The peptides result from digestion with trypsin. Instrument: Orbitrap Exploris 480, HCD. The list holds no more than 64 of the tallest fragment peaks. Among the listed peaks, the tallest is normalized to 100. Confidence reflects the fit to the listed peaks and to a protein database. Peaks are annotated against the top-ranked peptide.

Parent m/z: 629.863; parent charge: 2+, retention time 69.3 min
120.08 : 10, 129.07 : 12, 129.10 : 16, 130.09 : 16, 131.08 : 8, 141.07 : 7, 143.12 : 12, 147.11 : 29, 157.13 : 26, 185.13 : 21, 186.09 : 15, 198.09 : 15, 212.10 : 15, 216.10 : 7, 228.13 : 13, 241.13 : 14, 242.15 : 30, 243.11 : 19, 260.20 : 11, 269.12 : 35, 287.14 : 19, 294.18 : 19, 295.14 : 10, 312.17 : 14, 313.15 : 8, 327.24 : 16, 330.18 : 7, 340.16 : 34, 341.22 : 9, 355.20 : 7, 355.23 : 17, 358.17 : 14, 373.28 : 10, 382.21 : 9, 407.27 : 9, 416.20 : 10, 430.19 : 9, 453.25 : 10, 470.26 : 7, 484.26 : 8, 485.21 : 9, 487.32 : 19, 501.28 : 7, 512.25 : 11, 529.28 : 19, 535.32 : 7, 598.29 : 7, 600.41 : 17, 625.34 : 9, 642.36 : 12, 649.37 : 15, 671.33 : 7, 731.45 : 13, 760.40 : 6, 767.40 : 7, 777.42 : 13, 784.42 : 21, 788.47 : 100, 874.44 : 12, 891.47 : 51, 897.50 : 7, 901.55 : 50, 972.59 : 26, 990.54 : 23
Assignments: y1 +K 147.11 | y2 +L 260.20 | y3 +L 373.28 | y4 +N 487.32 | y5 +I 600.41 | y6 +M 731.45 | y7 +G 788.47 | y8 +L 901.55 | y9 +A 972.59 | b2 +AG 129.07 | b3 +G 186.09 | b4 +T 287.14 | b5 +A 358.17 | y1-H2O 129.10 | y1-NH3 130.09 | b4-H2O 269.12 | b5-H2O 340.16 | b6-H2O 453.25 | a5 330.18 | internal-GGT-H2O 198.09 | internal-GGT 216.10 | internal-IN 228.13 | internal-INL 341.22 | internal-GMIN 416.20
Best candidate: AGGTALGMINLLK
Confidence: 99%
Theoretical neutral mass: 1257.7115 Da
Observed mass: 1257.711 Da
Likely interfering peptide: IAGILDSNIVNQNQLFK/3 at m/z 629.68, with b2 185.13 | b3 242.15 | y2 294.18 | b4 355.23 | y3 407.27 | y4 535.32 | y5 649.37 | y6 777.42 | b8 784.42 | y7 891.47 | b9 897.50 | y8 990.54